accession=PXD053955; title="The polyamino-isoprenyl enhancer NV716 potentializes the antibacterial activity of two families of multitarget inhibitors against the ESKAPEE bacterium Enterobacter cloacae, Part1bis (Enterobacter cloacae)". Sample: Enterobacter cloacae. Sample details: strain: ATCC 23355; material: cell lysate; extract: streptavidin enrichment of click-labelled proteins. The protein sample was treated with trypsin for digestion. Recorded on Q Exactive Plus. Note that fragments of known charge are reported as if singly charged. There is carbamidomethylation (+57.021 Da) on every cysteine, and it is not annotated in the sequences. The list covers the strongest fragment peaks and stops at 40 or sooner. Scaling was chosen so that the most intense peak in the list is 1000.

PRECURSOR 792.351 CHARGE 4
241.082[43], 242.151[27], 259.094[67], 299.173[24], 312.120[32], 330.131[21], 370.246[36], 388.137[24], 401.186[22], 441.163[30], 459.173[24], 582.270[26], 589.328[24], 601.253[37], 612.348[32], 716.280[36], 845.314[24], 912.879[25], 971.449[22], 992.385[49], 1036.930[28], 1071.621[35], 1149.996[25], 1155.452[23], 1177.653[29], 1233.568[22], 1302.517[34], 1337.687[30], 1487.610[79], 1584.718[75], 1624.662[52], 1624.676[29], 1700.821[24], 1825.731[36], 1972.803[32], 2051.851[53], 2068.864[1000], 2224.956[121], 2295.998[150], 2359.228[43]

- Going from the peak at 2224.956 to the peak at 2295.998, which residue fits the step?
  Between the peaks lies a gap of 71.042, matching alanine (A), for which the residue mass is 71.037.

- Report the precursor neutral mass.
  (m/z − 1.00728) × 4 = 3165.375 Da.

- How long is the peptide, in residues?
  27 residues.

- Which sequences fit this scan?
  EAEEELGIAGVPFAEHGQFYFEDEHCR
Confidence in the match: strong, 95%
Competing matches: n/a

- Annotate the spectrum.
  y4 at 601.25 | y5 at 716.28 | y6 at 845.31 | y7 at 992.39 | y8 at 1155.45 | y9 at 1302.52 | y11 at 1487.61 | y12 at 1624.66 | y14 2+ at 912.88 | y16 at 2068.86 | y18 at 2224.96 | y19 at 2296.00 | y21 2+ at 1233.57 | b3 at 330.13 | b4 at 459.17 | y16-NH3 at 2051.85 | b3-H2O at 312.12 | b4-H2O at 441.16 | int EE-H2O at 241.08 | int GIA at 242.15 | int EE at 259.09 | int GIAG at 299.17 | int EEE at 388.14 | int PFAEH at 582.27

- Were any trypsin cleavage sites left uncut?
  No missed cleavages.

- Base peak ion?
  m/z 2068.864 is labelled y16, which refers to the last 16 residues (PFAEHGQFYFEDEHCR), charge 1+.